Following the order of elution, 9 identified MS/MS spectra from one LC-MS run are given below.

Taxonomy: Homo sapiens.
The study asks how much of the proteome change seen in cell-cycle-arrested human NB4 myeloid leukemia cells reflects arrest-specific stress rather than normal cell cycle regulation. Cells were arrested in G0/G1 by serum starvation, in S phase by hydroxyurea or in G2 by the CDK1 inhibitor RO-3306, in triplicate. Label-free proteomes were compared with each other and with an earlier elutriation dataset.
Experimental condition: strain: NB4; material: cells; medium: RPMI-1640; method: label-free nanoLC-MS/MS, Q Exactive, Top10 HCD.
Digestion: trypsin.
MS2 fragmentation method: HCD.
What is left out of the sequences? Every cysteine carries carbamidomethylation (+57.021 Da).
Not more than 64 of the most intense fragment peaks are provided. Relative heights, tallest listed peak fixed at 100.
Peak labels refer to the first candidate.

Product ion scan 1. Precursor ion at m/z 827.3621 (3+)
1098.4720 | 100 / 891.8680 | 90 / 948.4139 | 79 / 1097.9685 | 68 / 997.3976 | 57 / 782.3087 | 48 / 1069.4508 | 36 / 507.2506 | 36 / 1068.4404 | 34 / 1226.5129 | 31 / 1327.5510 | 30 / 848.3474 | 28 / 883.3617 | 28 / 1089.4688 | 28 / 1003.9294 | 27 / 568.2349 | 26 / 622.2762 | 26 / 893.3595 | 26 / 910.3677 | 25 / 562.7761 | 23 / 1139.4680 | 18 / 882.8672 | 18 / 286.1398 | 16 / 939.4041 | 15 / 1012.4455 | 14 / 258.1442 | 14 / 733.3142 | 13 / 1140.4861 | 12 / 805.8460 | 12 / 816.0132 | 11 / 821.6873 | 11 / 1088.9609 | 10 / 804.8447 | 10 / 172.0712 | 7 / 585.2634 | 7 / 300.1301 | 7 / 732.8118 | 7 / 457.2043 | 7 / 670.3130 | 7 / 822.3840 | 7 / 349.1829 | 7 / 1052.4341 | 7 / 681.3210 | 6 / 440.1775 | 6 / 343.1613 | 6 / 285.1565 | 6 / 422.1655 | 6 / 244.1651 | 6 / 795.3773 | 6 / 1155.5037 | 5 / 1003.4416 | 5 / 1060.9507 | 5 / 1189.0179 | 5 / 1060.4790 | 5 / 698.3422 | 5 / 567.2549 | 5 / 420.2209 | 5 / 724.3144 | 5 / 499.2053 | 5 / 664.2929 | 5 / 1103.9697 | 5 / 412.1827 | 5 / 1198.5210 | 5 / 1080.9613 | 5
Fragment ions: 172.07 -> internal-GN, 258.14 -> a3, 285.16 -> internal-LGN, 286.14 -> b3, 300.13 -> internal-GNQ, 343.16 -> b4, 349.18 -> y3, 420.22 -> y4, 440.18 -> b5-NH3, 457.20 -> b5, 499.21 -> y9++, 507.25 -> y5, 567.25 -> b6-H2O, 568.23 -> b6-NH3, 585.26 -> b6, 622.28 -> y6, 664.29 -> y13++, 681.32 -> b7-NH3, 698.34 -> b7, 732.81 -> y14++, 782.31 -> y7, 804.84 -> y16++, 821.69 -> p-NH3+++, 848.35 -> y17++, 882.87 -> y18-H2O++, 883.36 -> y18-NH3++, 891.87 -> y18++, 910.37 -> y8, 939.40 -> y19-H2O++, 948.41 -> y19++, 997.40 -> y9, 1003.44 -> y20-H2O++, 1003.93 -> y20-NH3++, 1012.45 -> y20++, 1060.95 -> y21-NH3++, 1068.44 -> y10, 1069.45 -> y21++, 1088.96 -> y22-H2O++, 1089.47 -> y22-NH3++, 1097.97 -> y22++, 1098.47 -> y22++ M+1, 1139.47 -> y11, 1226.51 -> y12, 1327.55 -> y13
Candidate peptides:
* N(deam)GLGNQLSSGSHTSAASQCDSASSR (0.98)
Chemical formula: C94H154N34O43S

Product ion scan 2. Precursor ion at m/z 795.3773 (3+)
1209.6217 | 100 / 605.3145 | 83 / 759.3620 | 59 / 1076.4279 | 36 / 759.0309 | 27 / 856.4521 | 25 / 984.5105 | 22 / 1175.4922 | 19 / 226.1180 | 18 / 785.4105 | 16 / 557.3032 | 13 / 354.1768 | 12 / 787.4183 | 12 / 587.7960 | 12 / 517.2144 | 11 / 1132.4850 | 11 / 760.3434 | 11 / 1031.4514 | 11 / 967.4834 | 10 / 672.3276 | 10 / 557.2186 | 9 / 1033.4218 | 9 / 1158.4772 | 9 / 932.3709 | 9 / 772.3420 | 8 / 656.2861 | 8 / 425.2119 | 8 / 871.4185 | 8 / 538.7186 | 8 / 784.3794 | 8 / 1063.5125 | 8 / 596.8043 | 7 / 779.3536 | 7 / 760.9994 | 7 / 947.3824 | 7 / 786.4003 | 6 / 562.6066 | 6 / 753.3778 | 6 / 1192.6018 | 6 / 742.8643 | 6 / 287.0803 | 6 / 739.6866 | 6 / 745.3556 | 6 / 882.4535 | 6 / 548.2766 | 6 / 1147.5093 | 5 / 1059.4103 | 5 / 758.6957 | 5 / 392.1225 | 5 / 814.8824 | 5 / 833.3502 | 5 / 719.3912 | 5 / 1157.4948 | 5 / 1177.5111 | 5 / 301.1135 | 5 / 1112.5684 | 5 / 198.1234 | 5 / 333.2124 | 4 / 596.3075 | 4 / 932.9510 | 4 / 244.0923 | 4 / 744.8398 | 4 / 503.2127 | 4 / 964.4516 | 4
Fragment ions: 198.12 -> internal-PQ-CO, 226.12 -> internal-PQ, 244.09 -> internal-EN, 287.08 -> b2-H2O, 333.21 -> y3, 354.18 -> internal-PQQ, 392.12 -> b3, 425.21 -> internal-PQQA, 538.72 -> b9++, 548.28 -> y10-NH3++, 557.22 -> internal-PSENE, 557.30 -> y5, 596.31 -> y11-H2O++, 596.80 -> y11-NH3++, 605.31 -> y11++, 656.29 -> internal-PSENEV, 672.33 -> y6, 785.41 -> y7, 833.35 -> b7, 856.45 -> y8, 932.95 -> y17++, 947.38 -> b8, 967.48 -> y9-NH3, 984.51 -> y9, 1059.41 -> b9-NH3, 1076.43 -> b9, 1112.57 -> y10, 1147.51 -> a10, 1157.49 -> b10-H2O, 1158.48 -> b10-NH3, 1175.49 -> b10, 1192.60 -> y11-NH3, 1209.62 -> y11
Candidate peptides:
* (carb)-TCSKPSENEVPQQAIDSHSVK (0.99)
Chemical formula: C97H158N30O38S

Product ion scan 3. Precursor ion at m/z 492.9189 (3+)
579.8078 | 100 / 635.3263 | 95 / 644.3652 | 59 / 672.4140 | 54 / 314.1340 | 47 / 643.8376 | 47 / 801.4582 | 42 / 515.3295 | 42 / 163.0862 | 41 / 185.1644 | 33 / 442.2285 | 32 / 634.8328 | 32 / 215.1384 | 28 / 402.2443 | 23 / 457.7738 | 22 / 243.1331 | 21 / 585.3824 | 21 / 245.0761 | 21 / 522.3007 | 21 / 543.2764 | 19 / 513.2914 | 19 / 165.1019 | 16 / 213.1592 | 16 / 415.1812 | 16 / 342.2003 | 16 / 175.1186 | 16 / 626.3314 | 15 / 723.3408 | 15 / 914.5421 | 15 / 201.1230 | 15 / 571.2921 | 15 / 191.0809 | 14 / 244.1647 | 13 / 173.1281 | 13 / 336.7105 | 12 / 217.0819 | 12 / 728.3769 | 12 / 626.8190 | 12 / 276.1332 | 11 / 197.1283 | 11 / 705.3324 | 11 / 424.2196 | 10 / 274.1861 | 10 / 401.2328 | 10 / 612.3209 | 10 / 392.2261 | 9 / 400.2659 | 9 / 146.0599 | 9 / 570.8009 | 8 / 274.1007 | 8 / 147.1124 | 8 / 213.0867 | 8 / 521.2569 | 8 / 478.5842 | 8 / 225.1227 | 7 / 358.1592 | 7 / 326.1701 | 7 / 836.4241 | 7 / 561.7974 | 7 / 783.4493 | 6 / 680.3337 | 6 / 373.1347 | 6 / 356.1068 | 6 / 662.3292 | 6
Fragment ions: 147.11 -> y1, 163.09 -> a1, 191.08 -> b1, 215.14 -> internal-EL-CO, 217.08 -> internal-ES, 225.12 -> internal-EL-H2O, 243.13 -> internal-EL, 244.16 -> y2, 245.08 -> internal-DE, 274.10 -> internal-ESG, 336.71 -> y6++, 358.16 -> internal-DEL, 373.13 -> internal-QDE, 392.23 -> y7-H2O++, 400.27 -> y3, 401.23 -> y7++, 457.77 -> y8++, 513.29 -> y9-H2O++, 570.80 -> y10-H2O++, 571.29 -> y10-NH3++, 579.81 -> y10++, 585.38 -> y5, 634.83 -> y11-H2O++, 635.33 -> y11-NH3++, 643.84 -> y11++, 672.41 -> y6, 783.45 -> y7-H2O, 801.46 -> y7, 914.54 -> y8
Candidate peptides:
* (carb)-FQDELESGKRPK (0.99)
Chemical formula: C63H101N19O22

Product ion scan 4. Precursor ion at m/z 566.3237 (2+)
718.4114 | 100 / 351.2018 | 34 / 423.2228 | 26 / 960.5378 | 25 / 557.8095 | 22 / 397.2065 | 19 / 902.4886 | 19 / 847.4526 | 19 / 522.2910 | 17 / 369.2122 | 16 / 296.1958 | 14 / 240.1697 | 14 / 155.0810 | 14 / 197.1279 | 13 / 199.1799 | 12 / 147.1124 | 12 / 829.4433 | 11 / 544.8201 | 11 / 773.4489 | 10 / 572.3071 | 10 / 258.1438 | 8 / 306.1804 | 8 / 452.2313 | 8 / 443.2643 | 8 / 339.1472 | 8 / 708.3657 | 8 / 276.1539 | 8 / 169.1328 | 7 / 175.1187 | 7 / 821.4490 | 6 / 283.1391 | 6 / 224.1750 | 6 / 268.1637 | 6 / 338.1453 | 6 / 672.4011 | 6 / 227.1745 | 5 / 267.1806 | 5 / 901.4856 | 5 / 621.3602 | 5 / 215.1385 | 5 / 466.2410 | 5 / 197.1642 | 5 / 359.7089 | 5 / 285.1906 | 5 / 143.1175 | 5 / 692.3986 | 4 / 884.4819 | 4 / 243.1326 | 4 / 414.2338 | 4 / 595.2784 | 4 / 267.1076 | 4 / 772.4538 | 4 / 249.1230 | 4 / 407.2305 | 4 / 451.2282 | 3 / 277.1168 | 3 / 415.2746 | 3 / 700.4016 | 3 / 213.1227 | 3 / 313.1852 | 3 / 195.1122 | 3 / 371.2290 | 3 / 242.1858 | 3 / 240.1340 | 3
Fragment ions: 147.11 -> y1, 169.13 -> internal-PV-CO, 197.13 -> internal-PV, 215.14 -> internal-LE-CO, 243.13 -> internal-LE, 249.12 -> internal-FE-CO, 258.14 -> y2-H2O, 267.18 -> b2-H2O, 268.16 -> b2-NH3, 276.15 -> y2, 277.12 -> internal-FE, 285.19 -> b2, 296.20 -> internal-PVV, 359.71 -> y6++, 397.21 -> b3-NH3, 414.23 -> b3, 423.22 -> y3, 443.26 -> internal-PVVF, 522.29 -> y4, 557.81 -> p-NH3++, 572.31 -> internal-PVVFE, 621.36 -> y5, 692.40 -> b6-NH3, 700.40 -> y6-H2O, 718.41 -> y6, 829.44 -> y7-H2O, 847.45 -> y7, 960.54 -> y8
Candidate peptides:
* (carb)-KLEPVVFEK (0.99)
Chemical formula: C53H86N12O15
Further peaks fit a co-eluting peptide: LAQLLEGYAR/2 at m/z 567.32, with 175.12 -> y1, 313.19 -> b3, 466.24 -> y4, 595.28 -> y5, 708.37 -> y6, 821.45 -> y7

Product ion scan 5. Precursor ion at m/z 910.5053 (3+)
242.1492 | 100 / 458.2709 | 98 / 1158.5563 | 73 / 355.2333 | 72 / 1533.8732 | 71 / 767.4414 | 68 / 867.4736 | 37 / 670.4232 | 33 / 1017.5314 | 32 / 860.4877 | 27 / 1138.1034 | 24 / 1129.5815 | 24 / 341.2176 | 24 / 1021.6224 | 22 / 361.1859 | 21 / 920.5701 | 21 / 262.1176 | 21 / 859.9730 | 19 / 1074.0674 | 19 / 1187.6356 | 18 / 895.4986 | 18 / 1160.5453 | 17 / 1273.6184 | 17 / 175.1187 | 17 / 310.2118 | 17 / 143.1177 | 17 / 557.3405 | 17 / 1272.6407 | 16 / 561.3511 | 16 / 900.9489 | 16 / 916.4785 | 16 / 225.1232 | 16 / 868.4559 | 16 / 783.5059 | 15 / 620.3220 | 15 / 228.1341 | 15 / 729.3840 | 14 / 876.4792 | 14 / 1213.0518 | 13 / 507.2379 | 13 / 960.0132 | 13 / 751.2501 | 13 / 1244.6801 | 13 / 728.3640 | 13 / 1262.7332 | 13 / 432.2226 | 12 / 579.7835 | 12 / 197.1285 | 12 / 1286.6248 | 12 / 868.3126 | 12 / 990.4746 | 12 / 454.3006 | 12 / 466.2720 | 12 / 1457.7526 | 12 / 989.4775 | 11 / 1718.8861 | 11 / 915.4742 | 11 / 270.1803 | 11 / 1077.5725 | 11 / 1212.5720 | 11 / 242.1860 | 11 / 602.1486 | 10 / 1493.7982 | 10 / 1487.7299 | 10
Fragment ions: 175.12 -> y1, 197.13 -> internal-VP, 225.12 -> b2-NH3, 228.13 -> internal-VQ, 242.15 -> b2, 310.21 -> internal-LVP, 341.22 -> internal-QLV, 355.23 -> b3, 454.30 -> b4, 458.27 -> y4, 557.34 -> y5, 670.42 -> y6, 767.44 -> y15++, 783.51 -> y7, 859.97 -> y17++, 895.50 -> y18++, 920.57 -> y8, 960.01 -> y19++, 1017.53 -> y20++, 1021.62 -> y9, 1074.07 -> y21++, 1077.57 -> b21-H2O++, 1129.58 -> y22-NH3++, 1138.10 -> y22++, 1187.64 -> y23++, 1533.87 -> y15
Candidate peptides:
* LQLVQLDEAGQPSSGALTHILVPVSR selected as M+1 (0.90)
Chemical formula: C120H202N34O38

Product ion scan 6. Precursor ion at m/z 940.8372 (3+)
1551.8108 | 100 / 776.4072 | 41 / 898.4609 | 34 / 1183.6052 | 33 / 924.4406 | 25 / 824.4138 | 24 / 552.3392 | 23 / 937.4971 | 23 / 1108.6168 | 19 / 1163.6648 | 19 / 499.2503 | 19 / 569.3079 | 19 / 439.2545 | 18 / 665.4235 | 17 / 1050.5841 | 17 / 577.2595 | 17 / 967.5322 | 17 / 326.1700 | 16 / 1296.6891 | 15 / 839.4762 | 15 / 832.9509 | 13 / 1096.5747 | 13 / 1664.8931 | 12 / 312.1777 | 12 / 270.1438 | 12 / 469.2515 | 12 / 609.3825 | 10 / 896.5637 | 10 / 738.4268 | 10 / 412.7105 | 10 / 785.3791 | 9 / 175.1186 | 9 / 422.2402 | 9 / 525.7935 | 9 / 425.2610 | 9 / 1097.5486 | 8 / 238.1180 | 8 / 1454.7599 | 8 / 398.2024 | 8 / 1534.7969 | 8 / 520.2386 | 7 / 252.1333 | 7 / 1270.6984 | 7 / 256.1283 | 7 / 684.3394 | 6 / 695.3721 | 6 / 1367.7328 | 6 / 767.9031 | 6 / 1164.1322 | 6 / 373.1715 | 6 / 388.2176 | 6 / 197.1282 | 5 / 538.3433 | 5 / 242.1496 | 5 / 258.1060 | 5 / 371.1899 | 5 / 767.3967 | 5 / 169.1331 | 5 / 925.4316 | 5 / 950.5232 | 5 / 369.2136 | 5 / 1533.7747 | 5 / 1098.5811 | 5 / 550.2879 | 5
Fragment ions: 169.13 -> internal-PV-CO, 175.12 -> y1, 197.13 -> internal-PV, 238.12 -> internal-PSA-H2O, 242.15 -> internal-LQ, 256.13 -> internal-PSA, 258.11 -> internal-EQ, 312.18 -> y2, 326.17 -> internal-PVE, 369.21 -> internal-LPSA, 425.26 -> y3, 439.25 -> internal-PVEL, 538.34 -> y4, 552.34 -> internal-PVELL, 609.38 -> y5, 665.42 -> internal-PVELLL, 738.43 -> y6, 767.40 -> y14-H2O++, 767.90 -> y14-NH3++, 776.41 -> y14++, 832.95 -> y15++, 839.48 -> y7, 967.53 -> y8, 1096.57 -> y9, 1108.62 -> y20++, 1164.13 -> y21-NH3++, 1183.61 -> y10, 1296.69 -> y11, 1367.73 -> y12, 1454.76 -> y13, 1534.80 -> y14-NH3, 1551.81 -> y14, 1664.89 -> y15
Candidate peptides:
* (ac)-M(ox)SSLQPVELLLPSALSEQTEALIHR (0.90)
Chemical formula: C123H206N32O41S

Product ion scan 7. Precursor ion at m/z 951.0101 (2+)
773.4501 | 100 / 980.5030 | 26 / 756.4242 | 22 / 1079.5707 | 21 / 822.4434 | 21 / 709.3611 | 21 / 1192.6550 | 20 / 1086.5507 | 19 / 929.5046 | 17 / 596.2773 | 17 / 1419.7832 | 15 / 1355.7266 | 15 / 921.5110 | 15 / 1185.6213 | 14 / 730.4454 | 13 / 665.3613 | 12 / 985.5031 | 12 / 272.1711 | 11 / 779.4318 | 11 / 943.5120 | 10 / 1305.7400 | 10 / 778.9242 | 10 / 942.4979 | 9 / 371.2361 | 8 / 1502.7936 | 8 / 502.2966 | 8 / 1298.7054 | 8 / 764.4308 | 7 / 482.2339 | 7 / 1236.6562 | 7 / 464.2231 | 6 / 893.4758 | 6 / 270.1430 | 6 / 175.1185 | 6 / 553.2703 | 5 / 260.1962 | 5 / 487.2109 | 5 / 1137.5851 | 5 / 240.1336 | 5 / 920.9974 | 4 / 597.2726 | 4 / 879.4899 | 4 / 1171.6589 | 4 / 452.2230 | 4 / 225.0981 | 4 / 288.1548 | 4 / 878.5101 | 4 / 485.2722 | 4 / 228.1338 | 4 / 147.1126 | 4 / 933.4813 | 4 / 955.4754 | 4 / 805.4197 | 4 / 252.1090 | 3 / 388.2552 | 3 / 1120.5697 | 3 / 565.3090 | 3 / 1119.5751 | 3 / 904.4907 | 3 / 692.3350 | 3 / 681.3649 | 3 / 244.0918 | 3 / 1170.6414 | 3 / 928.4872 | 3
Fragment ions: 147.11 -> y1, 225.10 -> internal-SH, 228.13 -> internal-NL, 240.13 -> b2-H2O, 252.11 -> internal-HN, 260.20 -> y2, 388.26 -> y3, 452.22 -> internal-LSHN, 464.22 -> b4-H2O, 482.23 -> b4, 485.27 -> y4-NH3, 502.30 -> y4, 596.28 -> b5, 665.36 -> y5, 681.36 -> a6, 692.34 -> b6-NH3, 709.36 -> b6, 764.43 -> y6, 778.92 -> y13++, 779.43 -> y13++ M+1, 805.42 -> b7-NH3, 822.44 -> b7, 893.48 -> y7, 904.49 -> b8-NH3, 921.51 -> b8, 942.50 -> p-NH3++, 980.50 -> y8, 1079.57 -> y9, 1119.58 -> b10-H2O, 1120.57 -> b10-NH3, 1137.59 -> b10, 1192.66 -> y10, 1236.66 -> b11, 1305.74 -> y11, 1419.78 -> y12
Candidate peptides:
* (carb)-TLSHNLLVSEVYNQLK (0.99)
Chemical formula: C84H137N23O27

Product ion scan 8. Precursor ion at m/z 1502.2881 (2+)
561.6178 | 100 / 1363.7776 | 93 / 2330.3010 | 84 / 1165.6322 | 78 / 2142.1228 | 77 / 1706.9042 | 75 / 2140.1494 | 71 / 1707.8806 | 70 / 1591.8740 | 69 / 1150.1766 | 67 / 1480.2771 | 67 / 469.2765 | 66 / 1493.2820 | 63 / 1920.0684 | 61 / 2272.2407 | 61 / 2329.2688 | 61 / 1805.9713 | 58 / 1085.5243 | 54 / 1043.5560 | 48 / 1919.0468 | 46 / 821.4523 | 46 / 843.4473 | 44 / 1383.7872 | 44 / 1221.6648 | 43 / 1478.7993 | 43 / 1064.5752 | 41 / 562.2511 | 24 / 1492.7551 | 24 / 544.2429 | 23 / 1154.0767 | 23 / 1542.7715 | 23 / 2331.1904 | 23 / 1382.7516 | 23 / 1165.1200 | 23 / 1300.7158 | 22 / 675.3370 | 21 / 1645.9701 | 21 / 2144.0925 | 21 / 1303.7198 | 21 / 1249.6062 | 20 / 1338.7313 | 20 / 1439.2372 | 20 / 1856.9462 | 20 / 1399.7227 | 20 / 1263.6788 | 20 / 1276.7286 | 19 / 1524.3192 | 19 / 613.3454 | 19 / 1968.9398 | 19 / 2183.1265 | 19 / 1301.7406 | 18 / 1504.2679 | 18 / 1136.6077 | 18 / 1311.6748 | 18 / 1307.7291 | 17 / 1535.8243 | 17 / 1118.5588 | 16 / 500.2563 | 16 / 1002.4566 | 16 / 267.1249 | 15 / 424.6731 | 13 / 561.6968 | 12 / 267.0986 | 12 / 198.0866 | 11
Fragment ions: 469.28 -> y5, 544.24 -> b5-H2O, 562.25 -> b5, 675.34 -> b6, 821.45 -> y9, 1064.58 -> y11, 1085.52 -> b11, 1136.61 -> y23++, 1165.12 -> y24++, 1221.66 -> y25++, 1276.73 -> y13, 1338.73 -> y27++, 1363.78 -> y14, 1478.80 -> y15, 1493.28 -> p-H2O++, 1591.87 -> y16, 1706.90 -> y17, 1805.97 -> y18, 1919.05 -> y19, 2183.13 -> b21, 2272.24 -> y23, 2329.27 -> y24
Candidate peptides:
* TPESFLGPNAALVDLDSLVSRPGPTPPGAK (0.90)
Chemical formula: C134H215N35O43

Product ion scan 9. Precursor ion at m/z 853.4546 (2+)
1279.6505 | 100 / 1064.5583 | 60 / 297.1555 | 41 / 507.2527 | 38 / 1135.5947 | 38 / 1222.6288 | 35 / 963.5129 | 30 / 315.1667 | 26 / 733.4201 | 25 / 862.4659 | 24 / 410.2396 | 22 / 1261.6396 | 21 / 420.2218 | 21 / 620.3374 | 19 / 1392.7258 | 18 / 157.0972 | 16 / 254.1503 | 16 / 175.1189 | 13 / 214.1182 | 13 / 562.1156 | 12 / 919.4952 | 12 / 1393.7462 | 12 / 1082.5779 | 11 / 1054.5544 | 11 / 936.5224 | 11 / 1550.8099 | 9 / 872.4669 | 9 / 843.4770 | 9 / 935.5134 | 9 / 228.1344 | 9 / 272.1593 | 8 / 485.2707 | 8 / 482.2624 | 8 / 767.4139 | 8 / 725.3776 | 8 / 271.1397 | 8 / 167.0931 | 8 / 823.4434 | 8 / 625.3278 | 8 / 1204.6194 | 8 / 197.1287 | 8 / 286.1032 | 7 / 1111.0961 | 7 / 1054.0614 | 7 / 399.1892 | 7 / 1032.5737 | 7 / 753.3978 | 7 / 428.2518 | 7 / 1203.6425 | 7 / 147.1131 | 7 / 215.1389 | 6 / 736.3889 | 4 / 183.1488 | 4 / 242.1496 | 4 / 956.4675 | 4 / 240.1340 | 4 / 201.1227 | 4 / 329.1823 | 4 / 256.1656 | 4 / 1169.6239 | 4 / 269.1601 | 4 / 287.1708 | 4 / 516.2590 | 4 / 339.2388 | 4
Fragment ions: 175.12 -> y1, 197.13 -> internal-TL-H2O, 201.12 -> internal-LS, 215.14 -> internal-TL, 254.15 -> internal-GTL-H2O, 272.16 -> internal-GTL, 329.18 -> internal-GTLG, 420.22 -> y4, 482.26 -> y9++, 507.25 -> y5, 620.34 -> y6, 725.38 -> b8-H2O, 733.42 -> y7, 862.47 -> y8, 963.51 -> y9, 1064.56 -> y10, 1135.59 -> y11, 1204.62 -> y12-H2O, 1222.63 -> y12, 1261.64 -> y13-H2O, 1279.65 -> y13, 1392.73 -> y14, 1550.81 -> y16
Candidate peptides:
* (ac)-IGTLGSATTELLSGSTR (0.99)
Chemical formula: C71H124N20O28